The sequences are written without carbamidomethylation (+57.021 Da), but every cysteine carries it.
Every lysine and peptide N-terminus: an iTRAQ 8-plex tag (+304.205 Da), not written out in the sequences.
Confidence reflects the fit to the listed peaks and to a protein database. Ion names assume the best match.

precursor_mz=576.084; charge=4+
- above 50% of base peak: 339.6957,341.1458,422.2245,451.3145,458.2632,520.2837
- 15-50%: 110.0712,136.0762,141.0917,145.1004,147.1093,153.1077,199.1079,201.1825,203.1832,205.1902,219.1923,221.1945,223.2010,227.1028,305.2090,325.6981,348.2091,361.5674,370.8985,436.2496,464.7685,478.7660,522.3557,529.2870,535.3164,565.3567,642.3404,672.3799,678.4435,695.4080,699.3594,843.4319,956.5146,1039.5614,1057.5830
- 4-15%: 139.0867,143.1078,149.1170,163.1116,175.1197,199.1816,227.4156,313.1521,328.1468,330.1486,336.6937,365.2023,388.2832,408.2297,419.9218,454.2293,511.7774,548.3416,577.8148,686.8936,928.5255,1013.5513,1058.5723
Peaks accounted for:
m/z 110.0712: immonium H
m/z 199.1079: internal TP
m/z 227.1028: internal PE
m/z 305.2090: intact tag
m/z 328.1468: internal TPE
m/z 336.6937: b3++
m/z 341.1458: internal PEN
m/z 365.2023: b4++
m/z 422.2245: b5++
m/z 436.2496: b1+
m/z 451.3145: y1+
m/z 454.2293: internal PENI
m/z 478.7660: b6++
m/z 520.2837: b7-H2O++
m/z 529.2870: b7++
m/z 535.3164: b2+
m/z 548.3416: y2-NH3+
m/z 565.3567: y2+
m/z 577.8148: b8++
m/z 642.3404: b9++
m/z 672.3799: b3+
m/z 678.4435: y3+
m/z 699.3594: b10++
m/z 843.4319: b5+
m/z 928.5255: a6+
m/z 956.5146: b6+
m/z 1039.5614: b7-H2O+
m/z 1057.5830: b7+
Best candidate: MVHGNITPENIILNK
Confidence in the match: very strong, 99%
Elemental formula: C88[13C]14H173N27[15N]2O28S; Theoretical neutral mass: 2300.3136 Da; Intensity explained: 53%; Cleavages seen: 13 of 14; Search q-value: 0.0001; Precursor neutral mass: 2300.307 Da

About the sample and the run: The analysed material came from Capra hircus. Recorded for this sample: strain: Anhui white goat; material: ovary; itraq mix: prepubertal and pubertal ovaries. Digestion of the proteins employed trypsin. MS used: Q Exactive HF.